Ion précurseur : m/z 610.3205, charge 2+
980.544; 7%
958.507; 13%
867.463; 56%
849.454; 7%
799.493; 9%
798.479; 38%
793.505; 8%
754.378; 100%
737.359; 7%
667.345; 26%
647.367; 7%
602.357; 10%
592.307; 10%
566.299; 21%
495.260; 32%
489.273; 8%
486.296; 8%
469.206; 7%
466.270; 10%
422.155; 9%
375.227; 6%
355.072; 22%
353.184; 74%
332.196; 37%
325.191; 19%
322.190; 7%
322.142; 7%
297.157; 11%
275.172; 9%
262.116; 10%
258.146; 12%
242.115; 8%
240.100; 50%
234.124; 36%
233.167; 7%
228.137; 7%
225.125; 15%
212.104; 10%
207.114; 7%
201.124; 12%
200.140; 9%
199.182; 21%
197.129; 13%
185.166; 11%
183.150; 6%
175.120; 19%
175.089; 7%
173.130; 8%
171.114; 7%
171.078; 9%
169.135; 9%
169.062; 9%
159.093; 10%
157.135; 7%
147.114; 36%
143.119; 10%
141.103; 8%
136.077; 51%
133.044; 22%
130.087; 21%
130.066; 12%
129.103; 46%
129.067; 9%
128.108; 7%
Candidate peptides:
#1 AN[Ammonia-loss]ALLSTAYGQK (moderate)
Peak assignments: 129.103: y1-H2O | 130.087: y1-NH3 | 136.077: imm Y | 147.114: y1 | 169.062: b2 | 173.130: int LS-CO | 201.124: int LS | 212.104: a3 | 240.100: b3 | 258.146: y2-NH3 | 275.172: y2 | 325.191: a4 | 332.196: y3 | 353.184: b4 | 466.270: b5 | 495.260: y4 | 566.299: y5 | 667.345: y6 | 737.359: y7-NH3 | 754.378: y7 | 849.454: y8-H2O | 867.463: y8 | 980.544: y9

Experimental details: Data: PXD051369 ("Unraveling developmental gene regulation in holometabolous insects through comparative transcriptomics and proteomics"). The sample was taken from Bombyx mori. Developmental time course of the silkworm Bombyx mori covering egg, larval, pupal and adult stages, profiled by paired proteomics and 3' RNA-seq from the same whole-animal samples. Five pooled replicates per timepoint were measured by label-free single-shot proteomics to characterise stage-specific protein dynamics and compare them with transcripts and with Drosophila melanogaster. Sample conditions: material: whole animal; time: egg, freshly laid (white); stage: egg. Peptides were produced with trypsin as the protease. Instrument: Orbitrap Exploris 480, HCD.